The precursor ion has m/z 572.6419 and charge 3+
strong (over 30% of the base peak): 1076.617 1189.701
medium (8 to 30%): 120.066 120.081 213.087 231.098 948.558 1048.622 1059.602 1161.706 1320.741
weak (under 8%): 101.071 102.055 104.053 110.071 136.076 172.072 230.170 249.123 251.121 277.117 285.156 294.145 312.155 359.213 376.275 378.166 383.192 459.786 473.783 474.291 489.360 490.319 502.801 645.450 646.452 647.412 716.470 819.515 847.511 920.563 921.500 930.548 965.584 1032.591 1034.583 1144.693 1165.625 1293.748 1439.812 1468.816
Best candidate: (+229.16)-EK(+229.16)MTQIMFET - 0.99
Elemental formula: C70[13C]8H128N14[15N]2O22S2; Monoisotopic mass: 1714.9040 Da; Error: -0.1 ppm; Share of listed intensity explained: 79%; Bond coverage: 8 of 9; Peptide ends: one end was not made by the enzyme
Labelled peaks:
y1	120.07
b1	359.21
b2	716.47
b3	847.51
b4	948.56
b5	1076.62
b6	1189.70
b7	1320.74
y1-H2O	102.06
y2-H2O	231.10
y3-H2O	378.17
b4-H2O	930.55
a3	819.52
a4	920.56
a5	1048.62
a6	1161.71
internal FE-CO	249.12
internal FE	277.12
immonium Q	101.07
immonium M	104.05
immonium F	120.08
intact tag	230.17

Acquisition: The material is from Homo sapiens. Recorded for this sample: material: esophageal biopsy; multiplexed: Barrett's esophagus, paired adjacent normal and non-Barrett's control biopsies. Cleaved with trypsin. Which instrument? Q Exactive HF-X. Peaks come from MaxQuant's processed lists, in which most multiply charged fragments are given as 1+.